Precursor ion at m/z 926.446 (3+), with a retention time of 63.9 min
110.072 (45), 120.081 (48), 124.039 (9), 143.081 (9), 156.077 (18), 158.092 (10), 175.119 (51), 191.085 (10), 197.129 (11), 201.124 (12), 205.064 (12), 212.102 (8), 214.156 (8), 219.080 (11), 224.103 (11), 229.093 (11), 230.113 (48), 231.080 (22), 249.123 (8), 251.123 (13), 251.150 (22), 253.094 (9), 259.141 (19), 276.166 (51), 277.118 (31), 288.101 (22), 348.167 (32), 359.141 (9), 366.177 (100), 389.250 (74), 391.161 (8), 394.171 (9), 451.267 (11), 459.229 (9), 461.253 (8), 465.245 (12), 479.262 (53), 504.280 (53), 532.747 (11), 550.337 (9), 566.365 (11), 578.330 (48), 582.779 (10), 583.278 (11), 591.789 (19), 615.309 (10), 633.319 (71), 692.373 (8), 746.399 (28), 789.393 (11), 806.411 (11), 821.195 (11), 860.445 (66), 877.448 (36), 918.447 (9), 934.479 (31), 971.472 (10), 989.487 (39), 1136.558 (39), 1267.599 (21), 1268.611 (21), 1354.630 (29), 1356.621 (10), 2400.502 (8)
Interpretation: LDHLVNNAGM[Oxidation]TQISMFENIEDITR [high]
Modified residues: oxidation on M10
Elemental formula: C117H189N33O41S2
Cleavages seen: 19 of 23
Protein match: 11-beta-hydroxysteroid dehydrogenase 1A (HSD1, P0DKC5)
Protein's organism: Arabidopsis thaliana
Peaks accounted for:
- y1, 175.119
- y2, 276.166
- y3, 389.250
- y4, 504.280
- y5, 633.319
- y6, 746.399
- y7, 860.445
- y8, 989.487
- y9, 1136.558
- y10, 1267.599
- y11, 1354.630
- b3, 366.177
- b4, 479.262
- b5, 578.330
- b6, 692.373
- b7, 806.411
- b8, 877.448
- b9, 934.479
- b11^2, 591.789
- y1-NH3, 158.092
- y2-NH3, 259.141
- y5-H2O, 615.309
- y8-H2O, 971.472
- b3-H2O, 348.167
- b4-H2O, 461.253
- b7-NH3, 789.393
- b9-NH3^2, 459.229
- b10-NH3^2, 532.747
- b11-H2O^2, 582.779
- b11-NH3^2, 583.278
- a2, 201.124
- a4, 451.267
- a5, 550.337
- int. SM-CO, 191.085
- int. GM[Oxidation], 205.064
- int. TQ-H2O, 212.102
- int. SM, 219.080
- int. NN, 229.093
- int. TQ, 230.113
- int. FE-CO, 249.123
- int. HL, 251.150
- int. DH, 253.094
- int. FE, 277.118
- int. FEN, 391.161
- int. DHLV, 465.245
- Imm-H, 110.072
- Imm-F, 120.081
- y10 M+1, 1268.611

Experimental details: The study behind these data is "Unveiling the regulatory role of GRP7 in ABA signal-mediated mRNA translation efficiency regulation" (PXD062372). Organism of origin: Arabidopsis thaliana. Anti-FLAG immunoprecipitation from three-day-old seedlings; elution in SDS buffer, Coomassie gel, in-gel DTT reduction, iodoacetamide alkylation, trypsin digestion, acetonitrile peptide extraction; nanoLC-MS/MS on Q Exactive. enzyme=trypsin. Fragmentation used: HCD.